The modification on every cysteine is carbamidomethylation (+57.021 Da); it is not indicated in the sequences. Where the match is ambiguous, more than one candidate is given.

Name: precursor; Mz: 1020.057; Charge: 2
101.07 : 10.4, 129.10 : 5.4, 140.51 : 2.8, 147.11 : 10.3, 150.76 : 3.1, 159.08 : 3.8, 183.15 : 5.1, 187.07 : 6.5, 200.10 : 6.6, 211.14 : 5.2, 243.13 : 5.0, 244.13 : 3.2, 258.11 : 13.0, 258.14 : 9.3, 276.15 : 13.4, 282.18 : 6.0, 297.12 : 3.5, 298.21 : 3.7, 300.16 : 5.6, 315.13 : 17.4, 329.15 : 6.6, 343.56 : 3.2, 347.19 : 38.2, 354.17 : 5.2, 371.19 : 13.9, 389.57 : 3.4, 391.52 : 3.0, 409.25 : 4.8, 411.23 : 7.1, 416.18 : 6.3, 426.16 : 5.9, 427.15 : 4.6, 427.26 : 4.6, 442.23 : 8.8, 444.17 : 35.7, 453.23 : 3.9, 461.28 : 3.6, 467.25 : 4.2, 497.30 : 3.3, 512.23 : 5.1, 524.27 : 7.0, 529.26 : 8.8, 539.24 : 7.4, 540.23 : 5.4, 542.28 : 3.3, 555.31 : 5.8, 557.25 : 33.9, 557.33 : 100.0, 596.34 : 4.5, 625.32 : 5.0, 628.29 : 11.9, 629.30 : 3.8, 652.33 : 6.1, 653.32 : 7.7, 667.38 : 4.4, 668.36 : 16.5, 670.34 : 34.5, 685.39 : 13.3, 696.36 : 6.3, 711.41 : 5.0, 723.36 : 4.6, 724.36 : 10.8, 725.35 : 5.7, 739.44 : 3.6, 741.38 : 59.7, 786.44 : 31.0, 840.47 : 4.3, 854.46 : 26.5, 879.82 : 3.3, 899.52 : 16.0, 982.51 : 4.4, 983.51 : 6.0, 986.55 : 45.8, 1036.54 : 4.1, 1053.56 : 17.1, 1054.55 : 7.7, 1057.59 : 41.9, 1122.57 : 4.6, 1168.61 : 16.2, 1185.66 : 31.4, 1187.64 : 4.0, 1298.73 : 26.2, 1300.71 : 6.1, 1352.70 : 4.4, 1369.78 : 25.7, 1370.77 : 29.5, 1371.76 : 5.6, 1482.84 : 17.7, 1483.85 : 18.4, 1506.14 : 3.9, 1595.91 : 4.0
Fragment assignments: 557.33 y5, 741.38 b7, 986.55 y9, 1057.59 y10, 347.19 y3, 444.17 b4, 670.34 b6, 557.25 b5, 1185.66 y11, 786.44 y7, 1370.77 y13 iso1, 854.46 b8, 1298.73 y12, 1369.78 y13, 1482.84 y14, 315.13 b3, 1053.56 b10, 668.36 y6-NH3, 1168.61 y11-NH3, 899.52 y8, 371.19 int QEL, 276.15 y2, 685.39 y6, 258.11 int QE, 101.07 imm. Q, 147.11 y1, 258.14 y2-H2O, 442.23 int AQEL, 529.26 a5, 653.32 b6-NH3, 539.24 b5-H2O, 411.23 int PIAE, 329.15 int AQE, 200.10 int AQ, 187.07 b2, 416.18 a4, 652.33 b6-H2O, 282.18 int PIA, 426.16 b4-H2O, 540.23 b5-NH3, 129.10 y1-H2O, 211.14 int PI, 183.15 int PI-CO, 243.13 int EL, 427.15 b4-NH3, 723.36 b7-H2O, 1122.57 b11-H2O, 427.26 int ELLA, 982.51 b9, 667.38 y6-H2O, 1036.54 b10-NH3, 159.08 a2, 298.21 int LLA, 297.12 b3-H2O
Candidates:
#1 DAQELLALQASLTQPIAEK, 99%
Mods: none
Molecular formula: C89H151N23O31
Calculated monoisotopic mass: 2038.0946 Da
Matched intensity: 82%
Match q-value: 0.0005
Taxon: Burkholderia thailandensis
Residues the ladder does not order: D1-A2, P15-I16

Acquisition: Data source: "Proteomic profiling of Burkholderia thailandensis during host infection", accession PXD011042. Organisms in this study: Homo sapiens and Burkholderia thailandensis. Conditions of this sample: extract: total lysate (input); fraction: gel band 9. For digestion, trypsin was used. The mass spectrometer used for acquisition was Q Exactive.